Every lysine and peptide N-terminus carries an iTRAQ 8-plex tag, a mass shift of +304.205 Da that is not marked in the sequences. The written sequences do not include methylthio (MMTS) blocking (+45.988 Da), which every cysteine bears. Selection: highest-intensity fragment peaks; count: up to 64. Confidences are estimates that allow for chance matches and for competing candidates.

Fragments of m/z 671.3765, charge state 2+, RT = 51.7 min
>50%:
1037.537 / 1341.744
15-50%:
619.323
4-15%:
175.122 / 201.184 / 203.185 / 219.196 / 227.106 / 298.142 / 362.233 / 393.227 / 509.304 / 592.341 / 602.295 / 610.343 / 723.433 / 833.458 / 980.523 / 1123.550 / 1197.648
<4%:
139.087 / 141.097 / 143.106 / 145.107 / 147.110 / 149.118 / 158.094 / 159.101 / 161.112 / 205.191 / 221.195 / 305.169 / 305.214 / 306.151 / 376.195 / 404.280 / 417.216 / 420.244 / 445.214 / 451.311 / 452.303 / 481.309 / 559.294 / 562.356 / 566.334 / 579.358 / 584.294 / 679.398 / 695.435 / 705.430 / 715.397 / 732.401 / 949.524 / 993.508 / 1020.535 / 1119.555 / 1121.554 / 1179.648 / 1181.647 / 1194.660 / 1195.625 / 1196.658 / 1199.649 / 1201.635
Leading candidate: GFTIPEAFR
How sure: near certain
Also possible: none
Elemental formula: C56[13C]7H96N15[15N]O16
Mass error: -0.8 ppm
Intensity explained: 56%
Measured neutral mass: 1340.738 Da
Fragment assignments: 1341.744 precursor, 619.323 y5, 393.227 y3, 610.343 b3, 362.233 b1, 833.458 y7, 298.142 int PEA, 723.433 b4, 509.304 b2, 592.341 b3-H2O, 980.523 y8, 602.295 y5-NH3, 481.309 a2, 949.524 b6, 732.401 y6, 376.195 y3-NH3, 305.214 tag ion, 158.094 y1-NH3, 705.430 b4-H2O, 695.435 a4

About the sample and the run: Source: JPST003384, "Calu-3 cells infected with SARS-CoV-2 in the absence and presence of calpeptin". The sample is from Homo sapiens. Conditions of this sample: strain: Calu-3; material: cells. Cleavage enzyme: trypsin. Acquired on TripleTOF 5600.